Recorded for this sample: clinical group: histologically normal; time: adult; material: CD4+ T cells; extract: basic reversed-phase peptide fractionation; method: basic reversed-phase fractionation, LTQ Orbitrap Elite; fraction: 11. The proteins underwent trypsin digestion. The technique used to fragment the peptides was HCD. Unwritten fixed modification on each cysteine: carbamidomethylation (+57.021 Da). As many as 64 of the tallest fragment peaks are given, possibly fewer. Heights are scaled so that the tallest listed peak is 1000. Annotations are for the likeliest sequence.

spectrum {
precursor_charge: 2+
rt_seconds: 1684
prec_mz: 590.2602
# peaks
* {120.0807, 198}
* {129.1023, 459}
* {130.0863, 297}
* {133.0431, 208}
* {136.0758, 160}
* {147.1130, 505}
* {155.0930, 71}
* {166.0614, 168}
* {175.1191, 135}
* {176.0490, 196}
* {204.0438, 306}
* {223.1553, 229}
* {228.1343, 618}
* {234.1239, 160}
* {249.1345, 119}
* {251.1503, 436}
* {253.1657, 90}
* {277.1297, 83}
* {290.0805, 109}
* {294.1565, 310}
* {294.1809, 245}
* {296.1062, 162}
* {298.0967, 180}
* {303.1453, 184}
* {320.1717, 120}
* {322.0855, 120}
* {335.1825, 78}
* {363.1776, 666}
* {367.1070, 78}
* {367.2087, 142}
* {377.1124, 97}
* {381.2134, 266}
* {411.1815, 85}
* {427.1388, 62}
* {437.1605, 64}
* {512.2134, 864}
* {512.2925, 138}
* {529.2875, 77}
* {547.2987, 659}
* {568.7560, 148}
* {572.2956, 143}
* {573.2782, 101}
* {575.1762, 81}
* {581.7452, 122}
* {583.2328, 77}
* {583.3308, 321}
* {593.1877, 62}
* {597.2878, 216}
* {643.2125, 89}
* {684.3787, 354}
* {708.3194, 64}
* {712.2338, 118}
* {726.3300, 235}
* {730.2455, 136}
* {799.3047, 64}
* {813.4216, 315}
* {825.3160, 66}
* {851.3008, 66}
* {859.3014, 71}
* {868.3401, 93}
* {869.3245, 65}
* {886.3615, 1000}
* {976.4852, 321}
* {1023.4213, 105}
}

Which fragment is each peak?
147.1130 [y1]; 294.1809 [y2]; 381.2134 [y3]; 597.2878 [y5]; 726.3300 [y6]; 886.3615 [y7]; 1023.4213 [y8]; 512.2134 [y8++]; 294.1565 [b2]; 583.2328 [b4]; 799.3047 [b6]; 130.0863 [y1-NH3]; 708.3194 [y6-H2O]; 129.1023 [a1]; 581.7452 [precursor-NH3++]; 377.1124 [CES internal]; 427.1388 [HCE internal]; 120.0807 [immonium F]; 133.0431 [immonium C(cam)]

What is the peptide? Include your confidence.
1. [+43.0058]-LHCESESFK	99%